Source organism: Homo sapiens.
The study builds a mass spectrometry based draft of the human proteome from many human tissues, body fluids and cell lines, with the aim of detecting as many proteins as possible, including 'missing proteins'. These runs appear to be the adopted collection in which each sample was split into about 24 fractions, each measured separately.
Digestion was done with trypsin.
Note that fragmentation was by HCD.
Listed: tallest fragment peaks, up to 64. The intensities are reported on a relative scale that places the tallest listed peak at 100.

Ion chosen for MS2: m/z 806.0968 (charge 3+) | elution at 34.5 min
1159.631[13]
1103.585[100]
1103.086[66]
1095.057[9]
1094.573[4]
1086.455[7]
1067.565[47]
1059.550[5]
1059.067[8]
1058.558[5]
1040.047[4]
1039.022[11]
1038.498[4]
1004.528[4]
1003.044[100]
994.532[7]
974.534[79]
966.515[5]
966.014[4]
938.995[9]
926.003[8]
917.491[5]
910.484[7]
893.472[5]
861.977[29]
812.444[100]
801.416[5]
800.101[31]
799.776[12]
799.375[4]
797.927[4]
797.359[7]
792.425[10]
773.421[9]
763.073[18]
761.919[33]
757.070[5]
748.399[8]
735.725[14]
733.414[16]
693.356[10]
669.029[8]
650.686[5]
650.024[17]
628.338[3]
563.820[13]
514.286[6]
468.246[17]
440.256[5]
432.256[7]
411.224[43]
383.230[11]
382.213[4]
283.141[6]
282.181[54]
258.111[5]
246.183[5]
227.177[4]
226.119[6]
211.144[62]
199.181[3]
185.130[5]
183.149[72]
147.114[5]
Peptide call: PLAEGPQVTGPIEVPAARAEERK picked at isotope +1
P(correct): 0.90
Could also be: none found
Formula: C105H175N31O34
Matched intensity: 85%
Bonds covered: 15 of 22
Protein match: Cysteine-rich protein 2 (CRIP2, P52943)
Location: 80-102
Taxon: Homo sapiens
What each peak is: y1 at 147.11 | a2 at 183.15 | internal-LA at 185.13 | b2 at 211.14 | internal-PQ at 226.12 | internal-AEG at 258.11 | b3 at 282.18 | internal-GPQ at 283.14 | a4 at 383.23 | b4 at 411.22 | y3 at 432.26 | b5 at 468.25 | y9²⁺ at 514.29 | y10²⁺ at 563.82 | y11²⁺ at 628.34 | b7 at 693.36 | y13²⁺ at 733.41 | y21³⁺ at 735.73 | y14²⁺ at 761.92 | y22³⁺ at 773.42 | b8 at 792.43 | p-NH3³⁺ at 800.10 | y15²⁺ at 812.44 | y16²⁺ at 861.98 | b9 at 893.47 | y17-NH3²⁺ at 917.49 | y17²⁺ at 926.00 | y18-NH3²⁺ at 966.01 | y18-NH3²⁺ 13C at 966.52 | y18²⁺ at 974.53 | y19-NH3²⁺ at 994.53 | y19²⁺ at 1003.04 | y20-H2O²⁺ at 1058.56 | y20-H2O²⁺ 13C at 1059.07 | y20²⁺ at 1067.57 | y21-NH3²⁺ at 1094.57 | y21²⁺ at 1103.09 | y21²⁺ 13C at 1103.59 | y22²⁺ at 1159.63